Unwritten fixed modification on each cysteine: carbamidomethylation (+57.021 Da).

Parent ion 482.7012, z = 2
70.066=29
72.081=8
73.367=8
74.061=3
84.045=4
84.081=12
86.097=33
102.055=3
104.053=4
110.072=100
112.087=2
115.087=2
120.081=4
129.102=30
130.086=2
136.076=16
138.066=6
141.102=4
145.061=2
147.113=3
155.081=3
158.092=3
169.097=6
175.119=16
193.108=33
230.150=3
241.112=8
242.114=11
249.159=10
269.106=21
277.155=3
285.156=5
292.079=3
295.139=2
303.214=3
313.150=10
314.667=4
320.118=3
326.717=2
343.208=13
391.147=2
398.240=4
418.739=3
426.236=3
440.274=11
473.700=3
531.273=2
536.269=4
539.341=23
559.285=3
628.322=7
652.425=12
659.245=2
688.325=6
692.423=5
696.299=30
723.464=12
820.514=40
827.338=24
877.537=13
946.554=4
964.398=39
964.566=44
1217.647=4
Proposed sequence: HMCMVMR
Assignment confidence: secure
Elemental formula: C37H65N13O9S4; Precursor error: -3.4 ppm; From protein: GTP cyclohydrolase 1 (NEMVEDRAFT_v1g199909, A7RNY6); Protein positions: 165-171; Observed mass: 963.388 Da
Peaks accounted for:
70.066=29 "?"
72.081=8 "immonium V"
73.367=8 "?"
74.061=3 "?"
84.045=4 "?"
84.081=12 "?"
86.097=33 "?"
102.055=3 "?"
104.053=4 "immonium M"
110.072=100 "immonium H"
112.087=2 "immonium R-NH3"
115.087=2 "?"
120.081=4 "?"
129.102=30 "?"
130.086=2 "?"
136.076=16 "?"
138.066=6 "?"
141.102=4 "?"
145.061=2 "?"
147.113=3 "?"
155.081=3 "?"
158.092=3 "y1-NH3"
169.097=6 "?"
175.119=16 "y1"
193.108=33 "?"
230.150=3 "?"
241.112=8 "a2"
242.114=11 "?"
249.159=10 "?"
269.106=21 "b2"
277.155=3 "?"
285.156=5 "?"
292.079=3 "?"
295.139=2 "?"
303.214=3 "?"
313.150=10 "?"
314.667=4 "?"
320.118=3 "?"
326.717=2 "?"
343.208=13 "?"
391.147=2 "internal-CMV"
398.240=4 "?"
418.739=3 "?"
426.236=3 "?"
440.274=11 "?"
473.700=3 "p-H2O²⁺"
531.273=2 "?"
536.269=4 "y4"
539.341=23 "?"
559.285=3 "?"
628.322=7 "?"
652.425=12 "?"
659.245=2 "b5"
688.325=6 "?"
692.423=5 "?"
696.299=30 "y5"
723.464=12 "?"
820.514=40 "?"
827.338=24 "y6"
877.537=13 "?"
946.554=4 "?"
964.398=39 "p"
964.566=44 "?"
1217.647=4 "?"

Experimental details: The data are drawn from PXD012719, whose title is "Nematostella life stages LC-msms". The sample is from Nematostella vectensis. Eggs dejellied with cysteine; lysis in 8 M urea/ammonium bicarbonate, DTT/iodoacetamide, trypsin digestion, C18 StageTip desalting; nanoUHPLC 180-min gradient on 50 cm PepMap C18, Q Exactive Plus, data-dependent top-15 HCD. The peptides result from digestion with trypsin. Fragments with a clear isotope pattern were recalculated as singly charged ions.